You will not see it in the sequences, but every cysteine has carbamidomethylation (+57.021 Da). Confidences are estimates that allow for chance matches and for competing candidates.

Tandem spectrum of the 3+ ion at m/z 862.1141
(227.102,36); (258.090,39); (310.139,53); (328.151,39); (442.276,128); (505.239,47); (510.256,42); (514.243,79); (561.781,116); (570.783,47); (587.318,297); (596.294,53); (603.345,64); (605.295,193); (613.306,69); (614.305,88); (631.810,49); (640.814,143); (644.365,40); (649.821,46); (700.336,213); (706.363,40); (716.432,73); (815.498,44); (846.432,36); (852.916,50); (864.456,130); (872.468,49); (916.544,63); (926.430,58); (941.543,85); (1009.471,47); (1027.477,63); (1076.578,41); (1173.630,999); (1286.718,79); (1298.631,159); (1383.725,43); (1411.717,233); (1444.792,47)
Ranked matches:
#1 NRDNLSPETLSALPCTVLTVIDR, 99%
Mods: only the fixed ones
Mass error: -4.7 ppm
Bond coverage: 13 of 22
Protein: Slr1958 protein (slr1958, P74094)
Taxon: Synechocystis sp.
Measured neutral mass: 2583.320 Da
Peaks accounted for: 603.345 (y5), 716.432 (y6), 815.498 (y7), 916.544 (y8), 1076.578 (y9), 1173.630 (y10), 587.318 (y10^2), 1286.718 (y11), 1444.792 (y13), 613.306 (b5), 700.336 (b6), 926.430 (b8), 1027.477 (b9), 514.243 (b9^2), 570.783 (b10^2), 614.305 (b11^2), 1298.631 (b12), 649.821 (b12^2), 1411.717 (b13), 706.363 (b13^2), 1009.471 (b9-H2O), 505.239 (b9-H2O^2), 561.781 (b10-H2O^2), 605.295 (b11-H2O^2), 640.814 (b12-H2O^2), 1383.725 (a13), 227.102 (int. PE), 258.090 (int. PC), 310.139 (int. PET-H2O), 328.151 (int. PET)

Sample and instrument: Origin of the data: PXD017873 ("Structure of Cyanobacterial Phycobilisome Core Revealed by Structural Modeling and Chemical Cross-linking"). The sample under study is from Synechocystis sp. PCC 6803 substr. GT-S. Recorded for this sample: treatment: BS3 chemical cross-linking. Proteins were proteolysed with trypsin. The spectra were recorded on Q Exactive HF.